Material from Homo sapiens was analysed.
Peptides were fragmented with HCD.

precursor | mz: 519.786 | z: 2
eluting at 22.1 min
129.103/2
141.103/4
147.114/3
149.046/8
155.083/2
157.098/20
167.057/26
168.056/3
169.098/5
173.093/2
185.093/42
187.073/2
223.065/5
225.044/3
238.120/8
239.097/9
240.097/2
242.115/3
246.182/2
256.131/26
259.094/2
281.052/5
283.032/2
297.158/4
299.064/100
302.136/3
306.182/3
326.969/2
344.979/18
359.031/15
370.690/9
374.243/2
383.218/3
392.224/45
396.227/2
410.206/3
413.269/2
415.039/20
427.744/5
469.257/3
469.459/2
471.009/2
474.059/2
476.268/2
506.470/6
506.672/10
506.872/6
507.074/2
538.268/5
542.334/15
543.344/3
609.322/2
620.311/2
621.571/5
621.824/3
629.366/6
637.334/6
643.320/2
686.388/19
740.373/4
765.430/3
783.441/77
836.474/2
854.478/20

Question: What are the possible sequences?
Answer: {"SPAPGSPAQVK": "99%"}

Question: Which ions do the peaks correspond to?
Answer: [(783.441, "y8"), (392.224, "y8^2+"), (185.093, "b2"), (256.131, "b3"), (157.098, "a2"), (854.478, "y9"), (686.388, "y7"), (542.334, "y5"), (238.120, "b3-18"), (629.366, "y6"), (169.098, "int(PA)"), (538.268, "int(PGSPAQ)"), (427.744, "y9^2+"), (297.158, "int(PAQ)"), (141.103, "int(PA-28)"), (306.182, "y6-18^2+"), (242.115, "int(PGS)"), (383.218, "y8-18^2+"), (147.114, "y1"), (765.430, "y8-18"), (410.206, "b5"), (155.083, "int(PG)"), (396.227, "int(PAQV)"), (836.474, "y9-18"), (374.243, "y3"), (246.182, "y2"), (476.268, "y10^2+"), (129.103, "y1-18")]

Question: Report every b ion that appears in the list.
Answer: b2, b3 and b5.

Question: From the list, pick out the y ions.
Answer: y1, y2, y3, y5, y6, y7, y8, y9 and y10.